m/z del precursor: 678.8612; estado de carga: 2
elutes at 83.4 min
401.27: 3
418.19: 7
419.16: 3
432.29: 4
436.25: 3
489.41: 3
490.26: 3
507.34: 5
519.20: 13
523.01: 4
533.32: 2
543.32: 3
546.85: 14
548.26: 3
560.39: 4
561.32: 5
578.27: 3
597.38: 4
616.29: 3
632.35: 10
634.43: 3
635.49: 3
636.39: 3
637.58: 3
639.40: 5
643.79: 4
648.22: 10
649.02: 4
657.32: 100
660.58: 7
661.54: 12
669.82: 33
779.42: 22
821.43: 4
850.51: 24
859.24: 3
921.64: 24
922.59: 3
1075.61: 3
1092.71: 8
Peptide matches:
1. YTK[Carbamyl]AAFLSEVGK (confidence 90%)
Formula: C62H97N15O19
Intensity explained: 52%
Backbone bonds with an ion: 7 of 11
Protein match: Vegetative catalase (katA, P26901)
Fragment assignments:
ion	m/z
b3-H2O	418.19
y4	432.29
b3	436.25
b4-H2O	489.41
b4-NH3	490.26
b4	507.34
y5	519.20
y10++	546.85
b5-H2O	560.39
b5-NH3	561.32
b5	578.27
y6	632.35
parent-H2O++	669.82
y7	779.42
b7-NH3	821.43
y8	850.51
y9	921.64
y9 13C	922.59
y10-NH3	1075.61
y10	1092.71

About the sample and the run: Taxonomy: Bacillus subtilis subsp. subtilis str. 168. Sample conditions: strain: 168 trp+; material: cells; extract: Lys-C digest; method: LTQ Orbitrap Elite, CID. The technique used to fragment the peptides was CID. Fragment masses are of low resolution, good to about 0.5 m/z.